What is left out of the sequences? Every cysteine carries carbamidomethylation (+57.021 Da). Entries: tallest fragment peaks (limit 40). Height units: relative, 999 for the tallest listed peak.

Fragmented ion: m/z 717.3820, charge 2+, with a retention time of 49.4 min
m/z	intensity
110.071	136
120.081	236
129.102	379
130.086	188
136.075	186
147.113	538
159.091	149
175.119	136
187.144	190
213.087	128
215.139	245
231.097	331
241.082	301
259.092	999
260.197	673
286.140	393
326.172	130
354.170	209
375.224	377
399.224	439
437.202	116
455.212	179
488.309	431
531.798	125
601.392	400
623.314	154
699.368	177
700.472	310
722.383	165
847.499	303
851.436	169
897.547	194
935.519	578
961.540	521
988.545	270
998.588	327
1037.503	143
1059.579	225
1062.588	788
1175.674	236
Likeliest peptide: EEITNM[Oxidation]VILDIK
Estimated probability: 99%
Chemical formula: C62H108N14O22S | Calculated monoisotopic mass: 1432.7483 Da | Precursor error: +0.8 ppm | Cleavages seen: 9 of 11 | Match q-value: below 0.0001 | Precursor neutral mass: 1432.749 Da | Order taken from the database: M6-V7
Ion assignments: 259.092 b2, 1062.588 y9, 260.197 y2, 147.113 y1, 961.540 y8, 488.309 y4, 601.392 y5, 129.102 y1-H2O, 375.224 y3, 231.097 a2, 998.588 y9-CH4SO, 847.499 y7, 241.082 b2-H2O, 215.139 int IT, 1175.674 y10, 354.170 b3-H2O, 897.547 y8-CH4SO, 187.144 int IT-CO, 130.086 y1-NH3, 455.212 b4-H2O, 531.798 y9++

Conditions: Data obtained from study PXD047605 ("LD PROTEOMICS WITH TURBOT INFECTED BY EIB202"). Sampled organism(s): Scophthalmus maximus. Digest: trypsin. Spectra were acquired by HCD fragmentation; the instrument was Q Exactive HF.